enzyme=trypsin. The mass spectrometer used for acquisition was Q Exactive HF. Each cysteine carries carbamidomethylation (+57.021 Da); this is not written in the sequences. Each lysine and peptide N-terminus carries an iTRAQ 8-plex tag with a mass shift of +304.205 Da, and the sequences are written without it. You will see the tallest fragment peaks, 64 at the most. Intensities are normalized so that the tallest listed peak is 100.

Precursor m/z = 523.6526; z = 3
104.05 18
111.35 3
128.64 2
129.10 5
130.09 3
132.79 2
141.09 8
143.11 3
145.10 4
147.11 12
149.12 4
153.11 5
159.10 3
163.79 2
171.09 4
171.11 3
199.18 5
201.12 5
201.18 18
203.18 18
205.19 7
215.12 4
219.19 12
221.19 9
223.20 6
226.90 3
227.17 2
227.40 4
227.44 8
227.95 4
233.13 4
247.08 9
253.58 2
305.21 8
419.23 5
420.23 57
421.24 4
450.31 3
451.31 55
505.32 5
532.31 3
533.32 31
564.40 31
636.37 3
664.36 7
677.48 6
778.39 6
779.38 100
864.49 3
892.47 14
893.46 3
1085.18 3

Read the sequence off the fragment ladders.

Precursor m/z = 523.6526, charge = 3+, neutral mass = 1567.936 Da.

y series, read from the C-terminus, starting from water plus a proton (19.018):
y1 451.31: +432.29 = K(+304.21)
y2 564.40: +113.09 = L/I
y3 677.48: +113.08 = L/I
Last y ion to MH+: 891.46 = an open gap

Here is the b series, read from the N-terminus and starting from a proton (1.007):
b1 420.23: +419.22 = D with the terminal +304.21
b2 533.32: +113.09 = L/I
b3 664.36: +131.04 = M
b4 779.38: +115.02 = D
b5 892.47: +113.09 = L/I
Spacing between the final b ion and MH+ minus water: 658.46 = an open gap

Calculated mass 1567.947 Da; matched peptide DIMDIIIK. The masses do not tell L from I, so that choice is not read from the ladders.

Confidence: 99%
Fragment matches: 104.05 [M immonium]; 227.17 [int(II)]; 305.21 [intact tag]; 420.23 [b1]; 451.31 [y1]; 505.32 [a2]; 533.32 [b2]; 564.40 [y2]; 664.36 [b3]; 677.48 [y3]; 779.38 [b4]; 892.47 [b5]